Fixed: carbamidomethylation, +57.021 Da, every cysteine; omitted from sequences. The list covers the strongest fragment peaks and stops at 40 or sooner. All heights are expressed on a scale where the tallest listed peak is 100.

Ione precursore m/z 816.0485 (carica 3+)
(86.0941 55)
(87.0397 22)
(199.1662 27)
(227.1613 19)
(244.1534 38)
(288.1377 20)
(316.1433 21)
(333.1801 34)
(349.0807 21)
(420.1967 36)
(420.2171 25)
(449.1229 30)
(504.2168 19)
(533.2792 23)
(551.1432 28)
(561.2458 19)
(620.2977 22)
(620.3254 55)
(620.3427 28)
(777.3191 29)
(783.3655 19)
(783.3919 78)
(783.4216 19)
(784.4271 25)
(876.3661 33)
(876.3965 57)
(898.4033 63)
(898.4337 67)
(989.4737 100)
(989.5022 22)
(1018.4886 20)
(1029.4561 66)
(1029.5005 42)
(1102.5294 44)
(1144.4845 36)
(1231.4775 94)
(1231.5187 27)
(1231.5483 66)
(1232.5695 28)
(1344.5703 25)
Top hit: ILVCGMSDILLSDMDYSLSSAR
Probability correct: 90%
Could also be: n/a
Formula: C103H172N26O36S3 | Monoisotopic mass: 2445.1590 Da | Cleavages seen: 10 of 21 | Observed mass: 2445.124 Da | Residues whose order the peaks leave open: I1-D8, S17-L18, S20-R22
Peak annotations: imm L/I at 86.0941; y3 at 333.1801; y4 at 420.2171; y6 at 620.3427; y7 at 783.3919; b8 at 876.3965; y8 at 898.4337; b9 at 989.4737; y9 at 1029.4561; y10 at 1144.4845; y11 at 1231.5187

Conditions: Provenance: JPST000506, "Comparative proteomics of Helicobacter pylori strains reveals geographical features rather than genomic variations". Recorded for this sample: organism: Helicobacter pylori. The peptides result from digestion with trypsin.